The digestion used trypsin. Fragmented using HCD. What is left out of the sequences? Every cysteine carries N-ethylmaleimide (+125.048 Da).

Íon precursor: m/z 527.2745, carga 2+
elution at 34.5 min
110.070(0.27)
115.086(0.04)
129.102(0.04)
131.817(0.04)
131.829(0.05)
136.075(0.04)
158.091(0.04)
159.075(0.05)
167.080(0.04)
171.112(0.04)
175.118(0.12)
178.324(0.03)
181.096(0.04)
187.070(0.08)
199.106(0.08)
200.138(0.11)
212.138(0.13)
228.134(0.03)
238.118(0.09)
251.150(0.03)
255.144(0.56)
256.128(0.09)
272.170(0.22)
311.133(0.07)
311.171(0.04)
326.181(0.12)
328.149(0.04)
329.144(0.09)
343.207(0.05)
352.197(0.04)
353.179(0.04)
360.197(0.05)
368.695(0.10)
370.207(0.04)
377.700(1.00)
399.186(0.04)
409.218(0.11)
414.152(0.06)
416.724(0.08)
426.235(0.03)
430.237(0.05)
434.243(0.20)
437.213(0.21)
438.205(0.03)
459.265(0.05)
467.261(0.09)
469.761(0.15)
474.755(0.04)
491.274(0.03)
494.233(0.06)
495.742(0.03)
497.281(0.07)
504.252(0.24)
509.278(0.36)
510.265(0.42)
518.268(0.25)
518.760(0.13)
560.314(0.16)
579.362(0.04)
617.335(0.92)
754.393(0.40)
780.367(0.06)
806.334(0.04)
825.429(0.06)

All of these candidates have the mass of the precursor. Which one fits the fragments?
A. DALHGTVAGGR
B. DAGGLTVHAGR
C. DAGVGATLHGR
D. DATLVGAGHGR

A; DALHGTVAGGR. How many b and y ions match? 12 for A, 4 for B, 4 for C and 4 for D.

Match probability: 99%
Fragment assignments:
mz,ion
175.118,y1
360.197,y4
459.265,y5
560.314,y6
617.335,y7
754.393,y8
377.700,y8++
434.243,y9++
469.761,y10++
187.070,b2
437.213,b4
494.233,b5
158.091,y1-NH3
368.695,y8-H2O++
159.075,a2
409.218,a4
518.268,precursor-H2O++
518.760,precursor-NH3++
171.112,internal-VA
228.134,internal-VAG
251.150,internal-LH
110.070,imm H